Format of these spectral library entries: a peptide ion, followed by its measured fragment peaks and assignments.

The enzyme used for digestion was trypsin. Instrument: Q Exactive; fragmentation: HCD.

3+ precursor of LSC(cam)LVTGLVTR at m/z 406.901
86.097 100 imm. L/I
91.970 3
102.092 3
105.066 6
112.087 2 imm. R-NH3
113.071 2
115.087 2
116.071 3
120.081 12
123.117 9
129.102 4
131.081 3 internal TG-CO
133.043 13 imm. C(cam)
136.076 5
143.094 6
143.118 16 internal GL-CO
144.077 2
147.113 4
155.118 4
158.092 6 y(1)-NH3
159.076 5 internal TG
171.112 5 internal GL
173.129 6 a(2)
175.119 26 y(1)
183.113 4 b(2)-H2O
185.165 7 internal LV-CO
188.121 3 y(3)^2
193.138 2
199.180 2
201.123 11 b(2)
202.107 10
213.160 5 internal LV
215.114 3
220.075 2 internal SC(cam)-CO
223.625 7
244.663 3 y(4)^2
246.127 9 internal C(cam)L-CO
248.070 12 internal SC(cam)
252.134 9
259.140 11 y(2)-NH3
270.145 12
272.160 6 internal TGL
273.159 5
274.122 6 internal C(cam)L
276.166 26 y(2)
284.185 2
284.683 4
328.675 2
343.143 21 b(3)-H2O
355.235 4
358.209 4 y(3)-NH3
361.153 21 b(3)
373.190 2 internal C(cam)LV
375.235 50 y(3)
383.228 8
432.227 3
446.241 3 a(4)
460.223 4 internal SC(cam)LV
474.238 7 b(4)
485.287 2
488.319 11 y(4)
545.340 32 y(5)
646.387 21 y(6)
727.446 4 y(7)-H2O
Assignment confidence: 0.99

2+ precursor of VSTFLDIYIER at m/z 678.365
101.071 13
102.055 11 imm. E
110.071 10
116.071 7
120.081 100 imm. F
129.102 29
130.065 9
130.086 8
136.076 44 imm. Y
141.102 10
143.118 10
147.113 20
159.092 14
159.113 25 a(2)
169.097 15 b(2)-H2O
171.076 8
171.113 5
173.128 11
175.119 49 y(1)
183.113 6
183.149 8
185.165 6
187.072 7
187.108 19 b(2)
187.144 7
197.128 11
201.123 14 internal LD-CO
203.117 12
215.139 11 internal IE-CO
221.128 58 internal TF-CO
223.107 7
225.123 7 internal IE-H2O
226.118 7
228.134 6
229.118 11 internal LD
231.113 13 internal TF-H2O
233.164 13 internal FL-CO
243.134 6 internal IE
244.093 7
249.123 23 internal TF
249.159 7 internal IY-CO
251.102 9
252.134 20
261.159 12 internal FL
270.144 46 b(3)-H2O
277.154 9 internal IY
287.135 8 y(2)-NH3
300.135 8
304.161 13 y(2)
318.145 21 internal STF-H2O
336.155 9 internal STF
344.197 8
376.186 9 internal FLD
389.219 6
417.245 14 y(3)
459.225 6
576.811 6
580.308 39 y(4)
693.393 52 y(5)
808.419 69 y(6)
921.503 52 y(7)
1068.570 23 y(8)
1169.619 10 y(9)
1256.657 8 y(10)
Assignment confidence: 0.99